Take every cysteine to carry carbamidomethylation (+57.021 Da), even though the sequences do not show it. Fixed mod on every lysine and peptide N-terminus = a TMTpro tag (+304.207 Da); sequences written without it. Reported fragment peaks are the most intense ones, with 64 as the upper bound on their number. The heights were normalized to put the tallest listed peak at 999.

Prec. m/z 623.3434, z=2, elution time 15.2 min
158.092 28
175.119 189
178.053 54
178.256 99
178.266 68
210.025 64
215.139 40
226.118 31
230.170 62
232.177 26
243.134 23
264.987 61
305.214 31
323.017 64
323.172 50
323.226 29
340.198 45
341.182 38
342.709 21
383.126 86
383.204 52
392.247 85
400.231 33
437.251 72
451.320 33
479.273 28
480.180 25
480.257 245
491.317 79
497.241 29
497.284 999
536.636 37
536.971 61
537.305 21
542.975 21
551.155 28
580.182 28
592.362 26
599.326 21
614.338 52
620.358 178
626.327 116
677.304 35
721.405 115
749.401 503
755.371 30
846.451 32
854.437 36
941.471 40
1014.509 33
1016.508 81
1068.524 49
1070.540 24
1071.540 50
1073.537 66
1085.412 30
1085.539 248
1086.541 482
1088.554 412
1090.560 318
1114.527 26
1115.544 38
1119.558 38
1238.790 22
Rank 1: SVEEPPQR, probability 99%
Cleavages seen: 6 of 7
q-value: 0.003
Peptide ends: one end was not made by the enzyme
Residues whose order the peaks leave open: P6-Q7
Peak assignments: [(497.284, "y4"), (749.401, "b4"), (480.257, "y4-NH3"), (175.119, "y1"), (620.358, "b3"), (626.327, "y5"), (721.405, "a4"), (392.247, "b1"), (491.317, "b2"), (614.338, "p-H2O 2+"), (383.204, "y3-NH3"), (323.172, "PPQ internal"), (854.437, "y7"), (400.231, "y3"), (846.451, "b5"), (305.214, "whole tag"), (226.118, "PQ internal"), (755.371, "y6"), (479.273, "y4-H2O"), (158.092, "y1-NH3"), (592.362, "a3")]

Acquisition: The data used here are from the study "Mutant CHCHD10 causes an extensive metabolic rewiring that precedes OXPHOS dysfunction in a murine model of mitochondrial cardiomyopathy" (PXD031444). The sample analysed here came from Mus musculus. Conditions of this sample: material: heart. The protein sample was treated with trypsin for digestion. Fragmentation by HCD; spectra measured on Orbitrap Fusion Lumos.